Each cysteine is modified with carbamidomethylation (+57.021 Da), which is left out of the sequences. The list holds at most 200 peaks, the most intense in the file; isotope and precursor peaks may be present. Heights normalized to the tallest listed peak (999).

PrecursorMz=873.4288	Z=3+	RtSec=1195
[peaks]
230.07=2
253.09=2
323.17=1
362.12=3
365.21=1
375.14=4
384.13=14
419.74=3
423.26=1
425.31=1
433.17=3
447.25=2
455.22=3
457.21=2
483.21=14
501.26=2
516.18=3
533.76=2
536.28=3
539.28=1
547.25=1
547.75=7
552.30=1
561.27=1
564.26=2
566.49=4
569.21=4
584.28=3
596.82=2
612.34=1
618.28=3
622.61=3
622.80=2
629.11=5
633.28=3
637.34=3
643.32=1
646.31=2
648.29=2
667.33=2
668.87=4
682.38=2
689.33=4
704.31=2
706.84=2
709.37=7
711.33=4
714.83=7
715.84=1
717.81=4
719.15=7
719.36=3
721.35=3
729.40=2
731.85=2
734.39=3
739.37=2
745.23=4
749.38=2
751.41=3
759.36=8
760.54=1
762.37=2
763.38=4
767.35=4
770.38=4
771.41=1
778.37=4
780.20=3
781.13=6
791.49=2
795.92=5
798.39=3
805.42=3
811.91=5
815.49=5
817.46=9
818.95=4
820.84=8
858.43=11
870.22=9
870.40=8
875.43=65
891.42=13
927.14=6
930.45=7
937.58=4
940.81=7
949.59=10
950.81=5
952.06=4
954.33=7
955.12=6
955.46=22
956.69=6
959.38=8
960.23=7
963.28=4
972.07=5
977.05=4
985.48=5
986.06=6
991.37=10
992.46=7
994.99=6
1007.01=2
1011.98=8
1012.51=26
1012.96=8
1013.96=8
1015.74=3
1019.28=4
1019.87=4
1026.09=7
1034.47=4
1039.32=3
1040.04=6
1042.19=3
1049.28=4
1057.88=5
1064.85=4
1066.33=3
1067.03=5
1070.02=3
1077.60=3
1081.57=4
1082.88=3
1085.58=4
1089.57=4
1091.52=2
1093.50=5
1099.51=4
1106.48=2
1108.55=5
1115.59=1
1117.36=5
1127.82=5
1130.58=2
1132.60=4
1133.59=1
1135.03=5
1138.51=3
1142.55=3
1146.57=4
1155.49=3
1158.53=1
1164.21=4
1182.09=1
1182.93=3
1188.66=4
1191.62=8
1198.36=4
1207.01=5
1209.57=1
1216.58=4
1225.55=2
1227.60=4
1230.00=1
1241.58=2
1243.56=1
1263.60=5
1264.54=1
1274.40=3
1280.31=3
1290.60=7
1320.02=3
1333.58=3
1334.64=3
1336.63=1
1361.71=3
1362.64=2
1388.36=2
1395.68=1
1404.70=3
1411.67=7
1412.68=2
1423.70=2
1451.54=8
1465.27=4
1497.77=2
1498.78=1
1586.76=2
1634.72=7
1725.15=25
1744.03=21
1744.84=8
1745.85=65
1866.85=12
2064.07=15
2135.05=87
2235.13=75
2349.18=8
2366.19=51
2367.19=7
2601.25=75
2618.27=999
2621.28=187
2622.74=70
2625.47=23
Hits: {"DHMVLLEFVTAAGIT[+27.9949]HGMDELYK": 0.15, "DHMVLLEFVT[+27.9949]AAGITHGMDELYK": 0.15}
Observed mass: 2617.265 Da
Fragment assignments for the leading candidate:
m/z 384.13: b(3)
m/z 423.26: y(3)
m/z 483.21: b(4)
m/z 552.30: y(4)
m/z 646.31: y(11)^2
m/z 667.33: y(5)
m/z 709.37: b(6)
m/z 759.36: y(14)-NH3^2
m/z 798.39: y(6)
m/z 955.46: y(17)^2
m/z 985.48: b(8)
m/z 992.46: y(8)
m/z 1011.98: y(18)^2
m/z 1216.58: y(10)-H2O
m/z 1227.60: b(22)-H2O^2
m/z 1362.64: y(12)
m/z 1497.77: b(14)
m/z 1498.78: b(14) 13C
m/z 2235.13: y(20)
m/z 2349.18: y(21)-NH3
m/z 2366.19: y(21)
m/z 2367.19: y(21) 13C
m/z 2618.27: p

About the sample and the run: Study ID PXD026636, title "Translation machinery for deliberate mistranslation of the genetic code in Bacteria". Sample from Escherichia coli. The study examines whether an unusual prolyl-tRNA synthetase isoform (ProRSx) and its tRNA (tRNAProA), found mainly in plant-pathogenic Streptomyces, let cells read GCU alanine codons as proline. A GFP-mCherry reporter protein was purified from Escherichia coli and analysed by mass spectrometry to detect Ala→Pro substitutions. Conditions of this sample: material: affinity-purified GFP-mCherry reporter protein; extract: trypsin and chymotrypsin digest. The peptides come from proteins digested with trypsin. MS/MS acquired on timsTOF Pro.